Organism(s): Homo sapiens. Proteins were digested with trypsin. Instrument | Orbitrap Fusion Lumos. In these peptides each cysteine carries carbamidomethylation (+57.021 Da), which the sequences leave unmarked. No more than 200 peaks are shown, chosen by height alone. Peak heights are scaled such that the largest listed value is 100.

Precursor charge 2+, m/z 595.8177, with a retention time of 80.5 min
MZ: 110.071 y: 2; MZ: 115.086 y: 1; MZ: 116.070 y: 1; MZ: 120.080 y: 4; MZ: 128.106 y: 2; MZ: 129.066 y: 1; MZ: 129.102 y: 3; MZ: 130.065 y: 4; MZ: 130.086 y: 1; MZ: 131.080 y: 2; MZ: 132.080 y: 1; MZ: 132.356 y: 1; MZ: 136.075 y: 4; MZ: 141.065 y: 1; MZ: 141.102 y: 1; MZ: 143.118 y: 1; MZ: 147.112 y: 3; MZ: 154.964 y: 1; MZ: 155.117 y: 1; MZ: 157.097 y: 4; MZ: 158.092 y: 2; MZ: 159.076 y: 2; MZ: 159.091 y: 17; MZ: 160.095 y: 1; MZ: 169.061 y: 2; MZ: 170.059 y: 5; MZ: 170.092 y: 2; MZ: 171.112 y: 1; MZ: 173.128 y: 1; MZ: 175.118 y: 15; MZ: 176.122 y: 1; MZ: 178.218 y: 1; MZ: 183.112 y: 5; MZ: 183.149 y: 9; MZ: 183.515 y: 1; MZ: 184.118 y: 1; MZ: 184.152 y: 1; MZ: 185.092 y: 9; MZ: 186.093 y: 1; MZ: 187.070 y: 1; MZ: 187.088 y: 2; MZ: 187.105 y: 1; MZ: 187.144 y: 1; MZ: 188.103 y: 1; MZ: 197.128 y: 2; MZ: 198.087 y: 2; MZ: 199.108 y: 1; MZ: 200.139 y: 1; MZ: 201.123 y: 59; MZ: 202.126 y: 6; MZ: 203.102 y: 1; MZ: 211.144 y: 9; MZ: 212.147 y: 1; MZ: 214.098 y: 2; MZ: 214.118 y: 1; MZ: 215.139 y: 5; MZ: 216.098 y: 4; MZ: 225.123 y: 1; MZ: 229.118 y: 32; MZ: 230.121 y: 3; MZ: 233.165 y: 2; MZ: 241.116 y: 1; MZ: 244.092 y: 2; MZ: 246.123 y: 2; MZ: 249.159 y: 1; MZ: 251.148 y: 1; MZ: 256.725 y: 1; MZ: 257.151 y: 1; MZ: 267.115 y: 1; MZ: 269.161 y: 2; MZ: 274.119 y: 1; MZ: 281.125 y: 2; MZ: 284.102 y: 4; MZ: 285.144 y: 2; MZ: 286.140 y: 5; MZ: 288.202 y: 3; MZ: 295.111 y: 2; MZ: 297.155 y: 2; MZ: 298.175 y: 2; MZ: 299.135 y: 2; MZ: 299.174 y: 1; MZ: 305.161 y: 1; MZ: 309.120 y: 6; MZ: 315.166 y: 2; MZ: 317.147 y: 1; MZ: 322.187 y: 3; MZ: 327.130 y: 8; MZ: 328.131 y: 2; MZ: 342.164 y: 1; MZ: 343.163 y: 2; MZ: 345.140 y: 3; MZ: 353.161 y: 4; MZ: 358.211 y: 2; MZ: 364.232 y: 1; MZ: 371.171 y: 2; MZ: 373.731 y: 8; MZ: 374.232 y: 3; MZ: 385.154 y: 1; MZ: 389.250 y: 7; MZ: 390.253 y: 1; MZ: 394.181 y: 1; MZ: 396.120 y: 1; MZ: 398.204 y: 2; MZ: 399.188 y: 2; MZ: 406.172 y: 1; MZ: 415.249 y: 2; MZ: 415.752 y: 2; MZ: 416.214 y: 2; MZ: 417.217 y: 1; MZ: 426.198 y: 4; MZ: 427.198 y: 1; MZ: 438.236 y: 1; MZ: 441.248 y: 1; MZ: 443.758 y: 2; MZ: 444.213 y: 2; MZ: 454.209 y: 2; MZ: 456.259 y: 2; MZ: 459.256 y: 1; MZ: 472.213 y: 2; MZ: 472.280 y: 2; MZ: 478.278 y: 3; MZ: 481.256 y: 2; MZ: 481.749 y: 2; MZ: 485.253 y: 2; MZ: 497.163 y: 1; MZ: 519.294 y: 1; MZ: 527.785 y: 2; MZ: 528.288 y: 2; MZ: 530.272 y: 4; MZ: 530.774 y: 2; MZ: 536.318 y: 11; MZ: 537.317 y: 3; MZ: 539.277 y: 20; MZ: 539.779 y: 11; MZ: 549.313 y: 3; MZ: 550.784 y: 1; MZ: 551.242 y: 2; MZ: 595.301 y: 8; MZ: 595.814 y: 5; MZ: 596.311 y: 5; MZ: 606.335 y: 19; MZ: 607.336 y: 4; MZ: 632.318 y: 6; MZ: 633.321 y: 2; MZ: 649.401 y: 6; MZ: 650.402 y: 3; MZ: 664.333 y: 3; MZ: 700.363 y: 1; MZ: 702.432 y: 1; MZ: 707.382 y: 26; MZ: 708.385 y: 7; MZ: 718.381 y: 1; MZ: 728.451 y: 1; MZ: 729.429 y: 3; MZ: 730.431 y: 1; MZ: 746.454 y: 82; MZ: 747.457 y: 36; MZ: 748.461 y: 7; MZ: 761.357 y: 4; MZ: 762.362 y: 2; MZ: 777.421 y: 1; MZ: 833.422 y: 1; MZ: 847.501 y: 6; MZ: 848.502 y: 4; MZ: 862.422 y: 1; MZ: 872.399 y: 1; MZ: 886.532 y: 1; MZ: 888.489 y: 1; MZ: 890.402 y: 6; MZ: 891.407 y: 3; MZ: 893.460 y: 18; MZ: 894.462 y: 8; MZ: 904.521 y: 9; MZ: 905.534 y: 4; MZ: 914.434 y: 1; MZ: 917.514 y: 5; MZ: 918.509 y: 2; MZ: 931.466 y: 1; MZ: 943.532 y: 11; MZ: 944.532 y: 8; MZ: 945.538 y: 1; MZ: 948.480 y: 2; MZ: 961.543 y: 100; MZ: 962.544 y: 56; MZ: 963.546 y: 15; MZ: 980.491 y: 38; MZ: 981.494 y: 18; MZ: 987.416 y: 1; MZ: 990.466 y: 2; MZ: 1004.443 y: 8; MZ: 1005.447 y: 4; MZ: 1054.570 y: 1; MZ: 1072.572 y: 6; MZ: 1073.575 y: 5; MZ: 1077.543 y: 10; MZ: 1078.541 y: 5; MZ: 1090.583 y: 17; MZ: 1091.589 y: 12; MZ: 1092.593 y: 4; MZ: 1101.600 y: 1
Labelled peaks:
| m/z | ion |
|---|---|
| 175.118 | y1 |
| 478.278 | y4 |
| 549.313 | y5 |
| 606.335 | y6 |
| 707.382 | y7 |
| 893.460 | y8 |
| 980.491 | y9 |
| 1077.543 | y10 |
| 539.277 | y10++ |
| 211.144 | b2 |
| 298.175 | b3 |
| 158.092 | y1-NH3 |
| 481.749 | y9-H2O++ |
| 530.272 | y10-H2O++ |
| 183.149 | a2 |
| 595.814 | precursor++ |
| 353.161 | int PSW-H2O |
| 371.171 | int PSW |
| 120.080 | imm F |
| 159.091 | imm W |
| 160.095 | imm W M+1 |
| 176.122 | y1 M+1 |
| 184.152 | a2 M+1 |
| 212.147 | b2 M+1 |
| 530.774 | y10-H2O++ M+1 |
| 539.779 | y10++ M+1 |
| 596.311 | precursor++ M+1 |
| 607.336 | y6 M+1 |
| 708.385 | y7 M+1 |
| 894.462 | y8 M+1 |
| 981.494 | y9 M+1 |
| 1078.541 | y10 M+1 |
Candidate: IPSWTGAGFVR (99%)
Modified residues: none | Elemental formula: C56H83N15O14 | Intensity explained: 25% | Bond coverage: 8 of 10 | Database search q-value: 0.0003 | Protein match: Laminin subunit beta-1 (LAMB1, P07942) | Measured neutral mass: 1189.621 Da
Probably co-isolated: VEGGTPLFTLR, 2+, precursor 595.33. Ions: b2 229.118, b3 286.140, y2 288.202, y3 389.250, y4 536.318, y5 649.401, y6 746.454, y7 847.501, y8 904.521, y9 961.543, y10 1090.583